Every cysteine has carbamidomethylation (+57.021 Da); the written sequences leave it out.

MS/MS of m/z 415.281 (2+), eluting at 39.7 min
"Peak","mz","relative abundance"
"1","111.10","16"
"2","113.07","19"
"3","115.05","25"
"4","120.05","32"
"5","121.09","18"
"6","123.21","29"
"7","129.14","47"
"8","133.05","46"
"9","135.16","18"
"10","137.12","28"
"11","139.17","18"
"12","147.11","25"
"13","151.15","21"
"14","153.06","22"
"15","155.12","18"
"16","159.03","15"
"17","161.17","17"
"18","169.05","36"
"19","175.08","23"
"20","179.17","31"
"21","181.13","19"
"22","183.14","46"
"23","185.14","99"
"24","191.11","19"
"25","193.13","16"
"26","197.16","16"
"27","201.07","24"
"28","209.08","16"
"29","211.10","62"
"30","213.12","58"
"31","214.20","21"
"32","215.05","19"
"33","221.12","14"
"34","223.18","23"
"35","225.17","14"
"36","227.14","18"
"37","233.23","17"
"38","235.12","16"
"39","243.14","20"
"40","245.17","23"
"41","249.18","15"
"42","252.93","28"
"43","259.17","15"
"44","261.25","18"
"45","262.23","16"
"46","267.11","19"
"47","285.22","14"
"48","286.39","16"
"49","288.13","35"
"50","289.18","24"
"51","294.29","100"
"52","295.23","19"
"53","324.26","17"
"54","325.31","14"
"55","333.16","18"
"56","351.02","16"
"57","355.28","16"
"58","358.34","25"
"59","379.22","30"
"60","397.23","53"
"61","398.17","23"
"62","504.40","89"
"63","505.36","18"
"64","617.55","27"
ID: IVLPIFK
Chance of being right: 95%
PTMs: none | Elemental formula: C43H72N8O8 | Calculated mass: 828.5473 Da | Intensity explained: 29% | Bonds covered: 4 of 6 | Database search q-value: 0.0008
Marked peaks: 294.29 y2, 185.14 a2, 504.40 y4, 213.12 b2, 129.14 y1-H2O, 120.05 imm(F), 617.55 y5, 147.11 y1, 505.36 y4 M+1

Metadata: The biological source of the sample is Buchnera aphidicola str. APS (Acyrthosiphon pisum). Conditions of this sample: strain: APS (symbiont of Acyrthosiphon pisum); material: Buchnera cells isolated from pea aphids; host: Acyrthosiphon pisum line LSR1, 4th instar. The digestion used trypsin. The mass spectrometer used for acquisition was Orbitrap Fusion. The fragment scans are low resolution (about ±0.5 m/z).